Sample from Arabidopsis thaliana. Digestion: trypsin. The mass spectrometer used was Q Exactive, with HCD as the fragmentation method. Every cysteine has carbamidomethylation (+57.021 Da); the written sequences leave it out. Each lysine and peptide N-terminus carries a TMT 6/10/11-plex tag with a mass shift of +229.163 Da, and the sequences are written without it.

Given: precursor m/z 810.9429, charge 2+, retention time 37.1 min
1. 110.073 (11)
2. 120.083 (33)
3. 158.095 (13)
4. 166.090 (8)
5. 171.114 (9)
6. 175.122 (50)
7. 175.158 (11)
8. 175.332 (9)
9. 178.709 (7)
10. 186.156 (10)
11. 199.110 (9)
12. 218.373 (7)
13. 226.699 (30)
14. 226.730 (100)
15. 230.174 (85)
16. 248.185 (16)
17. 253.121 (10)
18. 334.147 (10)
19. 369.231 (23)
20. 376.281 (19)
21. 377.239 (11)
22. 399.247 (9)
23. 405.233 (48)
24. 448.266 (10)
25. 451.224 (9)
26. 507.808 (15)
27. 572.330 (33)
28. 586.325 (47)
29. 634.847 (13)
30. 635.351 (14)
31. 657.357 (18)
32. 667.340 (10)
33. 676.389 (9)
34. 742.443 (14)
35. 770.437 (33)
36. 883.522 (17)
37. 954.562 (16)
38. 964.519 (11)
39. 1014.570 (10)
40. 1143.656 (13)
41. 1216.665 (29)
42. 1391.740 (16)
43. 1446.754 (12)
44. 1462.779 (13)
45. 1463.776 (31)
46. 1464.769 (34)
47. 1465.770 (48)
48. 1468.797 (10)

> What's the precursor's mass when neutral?
1619.871 Da, i.e. (m/z − 1.00728) × 2.

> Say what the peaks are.
* 120.08 = Imm-F
* 158.10 = y1-NH3
* 175.12 = y1
* 230.17 = whole tag
* 334.15 = int AFD
* 405.23 = y3
* 657.36 = b4
* 667.34 = y5
* 742.44 = a5
* 770.44 = b5
* 883.52 = b6
* 954.56 = b7
* 964.52 = y8
* 1216.67 = b9
* 1446.75 = b11

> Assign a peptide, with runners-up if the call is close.
PSENILAFDMVR
Confidence in the match: secure, 99%

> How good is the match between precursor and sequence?
m/z calculated: 810.9345. Resulting error: +10.4 ppm.

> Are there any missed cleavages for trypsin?
The peptide contains none.

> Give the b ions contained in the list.
b4, b5, b6, b7, b9 and b11.